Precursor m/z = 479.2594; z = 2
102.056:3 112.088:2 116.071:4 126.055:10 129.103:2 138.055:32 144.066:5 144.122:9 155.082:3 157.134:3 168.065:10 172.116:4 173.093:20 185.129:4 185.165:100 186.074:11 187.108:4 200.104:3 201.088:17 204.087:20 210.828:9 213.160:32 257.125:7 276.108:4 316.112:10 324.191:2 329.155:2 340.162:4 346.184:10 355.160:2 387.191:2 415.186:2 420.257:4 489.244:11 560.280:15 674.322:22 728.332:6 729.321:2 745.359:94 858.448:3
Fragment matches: y3 +GNR (346.18); y4 +E[+14.0157] (489.24); y5 +A (560.28); y6 +N (674.32); y7 +A (745.36); y8 +I (858.45); b2 +VI (213.16); y3-17 (329.16); y7-17 (728.33); a2 (185.17); internal IA-28 (157.13); internal E[+14.0157]G-28 (173.09); internal IA (185.13); internal E[+14.0157]G (201.09); internal ANA (257.13); Imm-R-17 (112.09)
Proposed peptide: VIANAE[+14.0157]GNR
How sure: probable, 90%
Modified residues: methylation on E6
Formula: C39H68N14O14
Calculated monoisotopic mass: 956.5039 Da
Matched intensity: 68%
Observed mass: 956.504 Da
Residues whose order the peaks leave open: G7-R9

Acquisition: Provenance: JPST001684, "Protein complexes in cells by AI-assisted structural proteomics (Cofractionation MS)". Sample from Bacillus subtilis subsp. subtilis str. 168. Experimental condition: strain: 168. Proteins were subjected to digestion with trypsin. The measurements were made on Q Exactive.